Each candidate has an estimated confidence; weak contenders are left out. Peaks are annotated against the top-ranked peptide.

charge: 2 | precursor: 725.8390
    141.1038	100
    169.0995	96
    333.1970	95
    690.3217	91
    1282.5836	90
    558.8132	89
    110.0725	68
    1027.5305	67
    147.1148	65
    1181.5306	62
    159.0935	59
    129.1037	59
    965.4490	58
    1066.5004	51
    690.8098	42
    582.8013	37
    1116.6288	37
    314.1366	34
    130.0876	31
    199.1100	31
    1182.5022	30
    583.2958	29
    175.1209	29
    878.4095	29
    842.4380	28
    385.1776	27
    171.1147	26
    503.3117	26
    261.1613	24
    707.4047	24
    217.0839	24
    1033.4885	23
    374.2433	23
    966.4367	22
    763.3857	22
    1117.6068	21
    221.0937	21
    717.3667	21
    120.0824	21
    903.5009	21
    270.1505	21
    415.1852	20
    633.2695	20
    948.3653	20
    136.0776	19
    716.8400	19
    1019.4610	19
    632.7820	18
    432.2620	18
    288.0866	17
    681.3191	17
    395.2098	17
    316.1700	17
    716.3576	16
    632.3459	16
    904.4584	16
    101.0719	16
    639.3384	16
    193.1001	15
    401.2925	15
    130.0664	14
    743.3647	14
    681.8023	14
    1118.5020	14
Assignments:
a2	141.1038
b2	169.0995
y2	333.1970
y12²⁺	690.3217
y11	1282.5836
y1	147.1148
y10	1181.5306
imm(W)	159.0935
y1-H2O	129.1037
y8	965.4490
y9	1066.5004
internal PTD	314.1366
y1-NH3	130.0876
internal PT	199.1100
y7	878.4095
b4	385.1776
internal AV	171.1147
y4	503.3117
internal TD	217.0839
y6	763.3857
b3	270.1505
internal PTDT	415.1852
y11-NH3²⁺	633.2695
b9	948.3653
precursor-H2O²⁺	716.8400
y11-H2O²⁺	632.7820
y3	432.2620
y12-H2O²⁺	681.3191
y2-NH3	316.1700
y5	632.3459
y12-NH3²⁺	681.8023
b11	1118.5020
Peptide: APTDTSDMEAVWK (prob. 0.99)
PTMs: none | Formula: C62H95N15O23S | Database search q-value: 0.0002 | Protein match: Vesicle-associated membrane protein-associated protein B/C (VAPB, O95292) | Position in protein: 95-107 | Measured neutral mass: 1449.663 Da | Cleavage: one end was not made by the enzyme | Order not fixed by the main ion series: none

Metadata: Sample organism: Homo sapiens. Sample conditions: strain: HK-2; material: cells. Proteins were proteolysed with trypsin. Spectra were recorded on Q Exactive using HCD fragmentation.